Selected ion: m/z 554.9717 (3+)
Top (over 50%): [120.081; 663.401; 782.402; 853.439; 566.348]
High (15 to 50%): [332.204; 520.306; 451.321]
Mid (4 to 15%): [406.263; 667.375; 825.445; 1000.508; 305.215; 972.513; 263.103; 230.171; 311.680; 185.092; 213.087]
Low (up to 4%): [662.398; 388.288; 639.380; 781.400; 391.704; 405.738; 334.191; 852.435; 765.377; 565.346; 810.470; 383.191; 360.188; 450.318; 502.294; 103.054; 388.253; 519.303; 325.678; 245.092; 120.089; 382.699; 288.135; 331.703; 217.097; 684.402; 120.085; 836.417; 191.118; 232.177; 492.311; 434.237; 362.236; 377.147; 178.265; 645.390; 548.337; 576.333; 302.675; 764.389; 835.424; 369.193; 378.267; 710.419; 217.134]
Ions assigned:
451.321 → y1
566.348 → y2
663.401 → y3
332.204 → y3(2+)
810.470 → y4
405.738 → y4(2+)
406.263 → b1
520.306 → b2
667.375 → b3
782.402 → b4
853.439 → b5
1000.508 → b6
548.337 → y2-H2O
645.390 → y3-H2O
502.294 → b2-H2O
764.389 → b4-H2O
765.377 → b4-NH3
835.424 → b5-H2O
836.417 → b5-NH3
378.267 → a1
492.311 → a2
639.380 → a3
825.445 → a5
972.513 → a6
185.092 → internal PD-CO
213.087 → internal PD
263.103 → internal FD
377.147 → internal NFD
120.081 → imm F
305.215 → tag ion
Possible sequences:
#1 [+304.2071]-TNFDAFPDK[+304.2071]: almost certain
PTMs: a TMTpro tag on the N-terminus and a TMTpro tag on K9
Monoisotopic mass: 1661.8910 Da
Precursor error: +1.4 ppm
Share of listed intensity explained: 89%
Bond coverage: 8 of 8
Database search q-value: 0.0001
Measured neutral mass: 1661.893 Da

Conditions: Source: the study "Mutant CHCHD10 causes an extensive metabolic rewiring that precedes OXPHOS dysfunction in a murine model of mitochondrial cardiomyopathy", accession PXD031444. Sample source (organism): Mus musculus. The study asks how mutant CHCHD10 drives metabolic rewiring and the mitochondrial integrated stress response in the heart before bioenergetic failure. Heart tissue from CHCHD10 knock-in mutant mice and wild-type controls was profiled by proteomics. Recorded for this sample: material: heart. Protease for the digest: trypsin. Instrument used: Orbitrap Fusion Lumos. Fragmentation used: HCD.